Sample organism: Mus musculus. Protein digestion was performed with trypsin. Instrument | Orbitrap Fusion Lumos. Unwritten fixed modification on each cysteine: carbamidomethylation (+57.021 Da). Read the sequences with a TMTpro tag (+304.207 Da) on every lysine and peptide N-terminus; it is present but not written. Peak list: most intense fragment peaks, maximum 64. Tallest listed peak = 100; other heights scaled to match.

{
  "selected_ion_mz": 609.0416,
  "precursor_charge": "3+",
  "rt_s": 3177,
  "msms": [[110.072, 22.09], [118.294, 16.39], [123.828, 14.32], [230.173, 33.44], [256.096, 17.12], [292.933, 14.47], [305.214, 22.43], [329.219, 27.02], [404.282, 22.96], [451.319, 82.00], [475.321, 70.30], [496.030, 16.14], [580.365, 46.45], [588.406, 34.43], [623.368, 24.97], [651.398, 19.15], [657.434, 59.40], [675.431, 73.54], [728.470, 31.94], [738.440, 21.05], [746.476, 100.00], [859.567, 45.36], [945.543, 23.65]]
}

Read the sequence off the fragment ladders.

Charge 3+ and m/z 609.0416 put the neutral mass of the precursor at 1824.103 Da.

y series, C-terminal end first, starting from the mass of water plus a proton (19.018):
y1 451.319: +432.301 = K(+304.21)
y2 580.365: +129.046 = E
y3 651.398: +71.033 = A
y4 738.440: +87.042 = S
Mass difference, last y ion to MH+: 1086.67 = residues not identified by this step

The b ladder begins at 1.007 (a proton) and is read from the N-terminus:
b1 404.282: +403.275 = V with the terminal +304.21
b2 475.321: +71.039 = A
b3 588.406: +113.085 = L/I
b4 675.431: +87.025 = S
b5 746.476: +71.045 = A
b6 859.567: +113.091 = L/I

Joining the ladders at b 859.567 and y 738.440: 228.11 = a gap that may be D + L/I, or E + V, or M + P (this step gives no order)

Partial sequence: VALSAL<228.11>SAEK. Leu and Ile weigh the same, so both are written L.

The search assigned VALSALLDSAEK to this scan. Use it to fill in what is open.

LD accounts for the 228.11 gap (calc. 228.111).
Calculated mass 1824.085 Da; observed 1824.103 Da.

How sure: 90%
Annotated peaks: tag ion (305.214) | b1 (404.282) | y1 (451.319) | b2 (475.321) | y2 (580.365) | b3 (588.406) | y3 (651.398) | b4-H2O (657.434) | b4 (675.431) | b5-H2O (728.470) | y4 (738.440) | b5 (746.476) | b6 (859.567)